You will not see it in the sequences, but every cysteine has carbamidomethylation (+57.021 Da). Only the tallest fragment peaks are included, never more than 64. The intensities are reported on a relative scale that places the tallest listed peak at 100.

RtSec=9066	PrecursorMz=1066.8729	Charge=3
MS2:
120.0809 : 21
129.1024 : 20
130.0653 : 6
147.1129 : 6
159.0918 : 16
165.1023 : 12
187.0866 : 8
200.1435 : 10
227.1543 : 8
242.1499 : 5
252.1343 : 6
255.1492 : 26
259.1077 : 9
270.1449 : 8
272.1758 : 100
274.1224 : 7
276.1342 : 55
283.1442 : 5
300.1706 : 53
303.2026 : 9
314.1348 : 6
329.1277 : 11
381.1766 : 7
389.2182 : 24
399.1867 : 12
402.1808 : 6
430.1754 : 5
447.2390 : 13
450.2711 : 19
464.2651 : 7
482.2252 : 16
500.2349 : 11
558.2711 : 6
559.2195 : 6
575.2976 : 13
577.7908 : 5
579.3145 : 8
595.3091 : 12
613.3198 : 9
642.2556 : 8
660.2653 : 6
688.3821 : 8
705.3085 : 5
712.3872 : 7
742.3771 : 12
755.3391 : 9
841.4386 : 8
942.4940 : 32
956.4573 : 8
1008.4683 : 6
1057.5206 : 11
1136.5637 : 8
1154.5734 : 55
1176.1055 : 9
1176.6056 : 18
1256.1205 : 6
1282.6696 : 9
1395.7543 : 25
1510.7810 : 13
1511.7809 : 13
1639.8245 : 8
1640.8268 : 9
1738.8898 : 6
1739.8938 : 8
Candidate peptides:
- WIFQICPATETIVEN[Deamidated]LKPN[Deamidated]TVYEFGVK 99%
Modifications: deamidation on N15 and deamidation on N19
Molecular formula: C149H224N32O44S
Calculated monoisotopic mass: 3197.5995 Da
Backbone bonds with an ion: 19 of 26
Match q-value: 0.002
Protein match: Target of Nesh-SH3 (ABI3BP, Q7Z7G0)
Species: Homo sapiens
Observed mass: 3197.597 Da
Residues the ladder does not order: W1-I2, P7-I12, G25-V26
Fragment annotation: Imm-F 120.0809, y1-H2O 129.1024, y1 147.1129, Imm-W 159.0918, internal QI 242.1499, internal PAT-H2O 252.1343, internal PAT 270.1449, a2 272.1758, internal IC 274.1224, internal FQ 276.1342, b2 300.1706, y3 303.2026, internal PN[Deamidated]T 314.1348, internal CPA 329.1277, internal IFQ 389.2182, internal PATE 399.1867, internal QIC 402.1808, internal CPAT 430.1754, b3 447.2390, y4 450.2711, internal PATET 500.2349, b4-NH3 558.2711, b4 575.2976, y10^2 577.7908, y5 579.3145, internal PATETI 613.3198, b5 688.3821, internal PN[Deamidated]TVYE 705.3085, y6 742.3771, y7 841.4386, y8 942.4940, y9 1057.5206, y10-H2O 1136.5637, y10 1154.5734, y21^2 1176.1055, y21^2+i 1176.6056, y22^2 1256.1205, y11 1282.6696, y12 1395.7543, y13 1510.7810, y13+i 1511.7809, y14 1639.8245, y14+i 1640.8268, y15 1738.8898, y15+i 1739.8938

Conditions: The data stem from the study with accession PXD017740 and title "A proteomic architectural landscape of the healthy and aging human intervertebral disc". Derived from Homo sapiens. Experimental condition: material: intervertebral disc; extract: 4M guanidine hydrochloride extract, tryptic peptides; fraction: high pH reversed-phase fraction 2. Digestion was done with trypsin. Peptides were fragmented with HCD and the spectra were recorded on Orbitrap Fusion Lumos.